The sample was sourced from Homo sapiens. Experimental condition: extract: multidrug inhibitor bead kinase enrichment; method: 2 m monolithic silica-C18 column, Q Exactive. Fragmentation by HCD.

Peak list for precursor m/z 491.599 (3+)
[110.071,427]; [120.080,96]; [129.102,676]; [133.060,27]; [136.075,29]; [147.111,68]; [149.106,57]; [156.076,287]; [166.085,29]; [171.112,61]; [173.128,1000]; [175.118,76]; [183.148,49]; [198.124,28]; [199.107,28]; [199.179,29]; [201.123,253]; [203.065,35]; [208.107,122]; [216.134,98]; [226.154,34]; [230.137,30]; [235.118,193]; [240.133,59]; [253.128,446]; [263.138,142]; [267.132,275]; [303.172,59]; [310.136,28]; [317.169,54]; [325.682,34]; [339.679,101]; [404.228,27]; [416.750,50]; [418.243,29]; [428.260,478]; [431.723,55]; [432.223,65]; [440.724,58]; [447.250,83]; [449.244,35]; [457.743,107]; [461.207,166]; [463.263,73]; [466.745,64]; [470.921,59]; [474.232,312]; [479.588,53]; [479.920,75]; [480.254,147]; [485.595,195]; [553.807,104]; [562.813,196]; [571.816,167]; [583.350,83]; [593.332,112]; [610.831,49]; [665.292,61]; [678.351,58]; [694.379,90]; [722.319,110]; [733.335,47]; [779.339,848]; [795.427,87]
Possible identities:
* N(+0.98)SKPIHTTILNPH	0.99
Mods: deamidation on N1 | Chemical formula: C65H105N19O20 | Intensity explained: 34% | Cleavages seen: 10 of 12 | Neutral mass: 1471.775 Da
Marked peaks: immonium H at 110.07, y1 at 156.08, b3++ at 166.09, b2 at 203.07, y2-H2O at 235.12, y2 at 253.13, b6++ at 339.68, b8-H2O++ at 431.72, b8-NH3++ at 432.22, b8++ at 440.72, int(PIHT) at 449.24, y8-H2O++ at 457.74, y8++ at 466.75, y4 at 480.25, parent-H2O+++ at 485.60, b10++ at 553.81, y10-H2O++ at 562.81, y10++ at 571.82, y5 at 593.33, b11++ at 610.83, b6 at 678.35, y6 at 694.38, y7 at 795.43